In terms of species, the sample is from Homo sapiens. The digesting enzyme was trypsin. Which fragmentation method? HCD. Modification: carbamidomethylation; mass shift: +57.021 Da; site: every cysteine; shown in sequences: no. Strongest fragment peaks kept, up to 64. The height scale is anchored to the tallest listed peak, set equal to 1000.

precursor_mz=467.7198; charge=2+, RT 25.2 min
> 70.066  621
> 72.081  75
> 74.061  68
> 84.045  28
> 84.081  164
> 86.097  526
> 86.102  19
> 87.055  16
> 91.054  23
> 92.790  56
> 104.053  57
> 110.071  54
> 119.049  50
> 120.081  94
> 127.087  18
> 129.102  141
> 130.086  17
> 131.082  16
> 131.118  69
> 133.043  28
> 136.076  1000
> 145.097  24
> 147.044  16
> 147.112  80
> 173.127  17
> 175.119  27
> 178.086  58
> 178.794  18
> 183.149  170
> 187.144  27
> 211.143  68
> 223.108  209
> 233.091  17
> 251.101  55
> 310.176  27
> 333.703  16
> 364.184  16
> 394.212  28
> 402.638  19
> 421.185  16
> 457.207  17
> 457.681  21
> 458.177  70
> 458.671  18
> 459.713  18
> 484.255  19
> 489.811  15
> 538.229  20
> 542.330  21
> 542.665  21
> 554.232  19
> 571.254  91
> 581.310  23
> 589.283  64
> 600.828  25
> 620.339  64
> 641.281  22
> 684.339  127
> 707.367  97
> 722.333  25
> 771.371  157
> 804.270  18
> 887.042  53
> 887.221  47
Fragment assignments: imm(K-NH3) (84.081); imm(L/I) (86.097); imm(N) (87.055); imm(M) (104.053); y1-H2O (129.102); y1-NH3 (130.086); imm(Y) (136.076); y1 (147.112); a2 (223.108); b2-H2O (233.091); b2 (251.101); y2 (310.176); b3 (364.184); y3 (457.207); int LNM[Oxidation]Y (538.229); y4-NH3 (554.232); y4 (571.254); y5-CH4SO (620.339); y5 (684.339); y6-CH4SO (707.367); y6 (771.371)
Peptide: YSLNM[Oxidation]YK
ID confidence: 99%
Mass error: -1.7 ppm | Explained intensity: 57% | Bond coverage: 6 of 6 | Protein match: BCL-6 corepressor (BCOR, Q6W2J9) | Residues: 213-219 | Protein's organism: Homo sapiens | Precursor neutral mass: 933.425 Da | Order taken from the database: none